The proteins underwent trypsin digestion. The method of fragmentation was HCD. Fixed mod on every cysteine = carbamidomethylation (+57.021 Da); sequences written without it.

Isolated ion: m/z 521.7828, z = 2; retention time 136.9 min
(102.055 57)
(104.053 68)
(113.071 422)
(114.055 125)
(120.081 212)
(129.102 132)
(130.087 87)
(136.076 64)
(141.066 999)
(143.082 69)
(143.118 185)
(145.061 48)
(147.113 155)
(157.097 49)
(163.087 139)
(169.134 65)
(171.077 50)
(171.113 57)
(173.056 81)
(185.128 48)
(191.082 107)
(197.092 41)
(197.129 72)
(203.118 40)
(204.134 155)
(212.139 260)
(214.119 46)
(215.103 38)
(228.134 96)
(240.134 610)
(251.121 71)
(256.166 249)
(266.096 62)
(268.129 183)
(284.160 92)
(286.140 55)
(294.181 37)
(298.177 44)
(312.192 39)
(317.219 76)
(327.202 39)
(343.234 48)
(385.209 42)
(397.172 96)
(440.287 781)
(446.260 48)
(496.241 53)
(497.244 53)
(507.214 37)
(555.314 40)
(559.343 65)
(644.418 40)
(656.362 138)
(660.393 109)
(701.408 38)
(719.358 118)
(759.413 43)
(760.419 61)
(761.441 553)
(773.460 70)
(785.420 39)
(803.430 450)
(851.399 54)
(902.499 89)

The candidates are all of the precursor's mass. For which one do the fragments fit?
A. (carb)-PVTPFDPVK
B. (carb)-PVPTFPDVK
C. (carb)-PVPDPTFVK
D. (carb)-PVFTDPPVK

D. Matched b and y ions: 6 for A, 5 for B, 5 for C and 9 for D.

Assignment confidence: confident, 99%
Ion assignments: a1 = 113.071; imm F = 120.081; y1-H2O = 129.102; y1-NH3 = 130.087; b1 = 141.066; y1 = 147.113; internal PV-CO = 169.134; internal PV = 197.129; a2 = 212.139; b2 = 240.134; internal PPV = 294.181; y3 = 343.234; y4 = 440.287; y5 = 555.314; y6 = 656.362; y7-H2O = 785.420; y7 = 803.430; y8 = 902.499